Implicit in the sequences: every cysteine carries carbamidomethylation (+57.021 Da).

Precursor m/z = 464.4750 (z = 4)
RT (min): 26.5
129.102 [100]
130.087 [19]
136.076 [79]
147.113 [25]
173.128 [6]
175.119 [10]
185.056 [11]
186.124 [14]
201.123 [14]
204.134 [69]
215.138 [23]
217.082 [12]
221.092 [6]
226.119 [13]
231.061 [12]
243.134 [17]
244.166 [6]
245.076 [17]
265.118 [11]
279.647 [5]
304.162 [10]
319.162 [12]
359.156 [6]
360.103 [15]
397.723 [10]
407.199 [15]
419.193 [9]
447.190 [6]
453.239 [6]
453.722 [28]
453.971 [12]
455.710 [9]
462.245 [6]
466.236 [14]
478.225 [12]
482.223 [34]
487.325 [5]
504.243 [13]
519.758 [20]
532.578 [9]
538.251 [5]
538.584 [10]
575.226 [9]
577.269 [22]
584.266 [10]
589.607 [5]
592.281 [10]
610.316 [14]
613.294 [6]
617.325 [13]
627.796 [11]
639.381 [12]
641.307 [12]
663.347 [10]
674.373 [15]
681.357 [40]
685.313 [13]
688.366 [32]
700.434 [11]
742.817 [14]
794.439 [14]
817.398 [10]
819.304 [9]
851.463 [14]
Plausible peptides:
* (carb)-AKKDDTDDEIAKYDGK: almost certain, 99%
Mods: carbamylation on the N-terminus | Calculated mass: 1853.8643 Da | Precursor error: +3.5 ppm | Source protein: Calnexin (CANX, P27824) | Location: 88-103 | Species: Homo sapiens
Matched peaks:
129.102 [100] = y1-H2O
130.087 [19] = y1-NH3
136.076 [79] = immonium Y
147.113 [25] = y1
173.128 [6] = unknown
175.119 [10] = unknown
185.056 [11] = unknown
186.124 [14] = b3^2
201.123 [14] = unknown
204.134 [69] = y2
215.138 [23] = internal-EI-CO
217.082 [12] = internal-DT
221.092 [6] = unknown
226.119 [13] = b2-NH3
231.061 [12] = internal-DD
243.134 [17] = internal-EI
244.166 [6] = unknown
245.076 [17] = internal-DE
265.118 [11] = unknown
279.647 [5] = unknown
304.162 [10] = unknown
319.162 [12] = y3
359.156 [6] = internal-KDD
360.103 [15] = internal-DDE
397.723 [10] = y7^2
407.199 [15] = unknown
419.193 [9] = unknown
447.190 [6] = unknown
453.239 [6] = y8-H2O^2
453.722 [28] = unknown
453.971 [12] = unknown
455.710 [9] = unknown
462.245 [6] = y8^2
466.236 [14] = unknown
478.225 [12] = unknown
482.223 [34] = y4
487.325 [5] = unknown
504.243 [13] = unknown
519.758 [20] = y9^2
532.578 [9] = unknown
538.251 [5] = y14^3
538.584 [10] = y14^3 isotope
575.226 [9] = unknown
577.269 [22] = y10^2
584.266 [10] = b5-NH3
589.607 [5] = unknown
592.281 [10] = unknown
610.316 [14] = y5
613.294 [6] = unknown
617.325 [13] = unknown
627.796 [11] = y11^2
639.381 [12] = unknown
641.307 [12] = unknown
663.347 [10] = y6-H2O
674.373 [15] = unknown
681.357 [40] = y6
685.313 [13] = y12^2
688.366 [32] = unknown
700.434 [11] = unknown
742.817 [14] = y13^2
794.439 [14] = y7
817.398 [10] = unknown
819.304 [9] = unknown
851.463 [14] = unknown

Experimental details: Sampled organism(s): Homo sapiens. Sample conditions: strain: LoVo. Protease used: trypsin. Precursors were fragmented using HCD.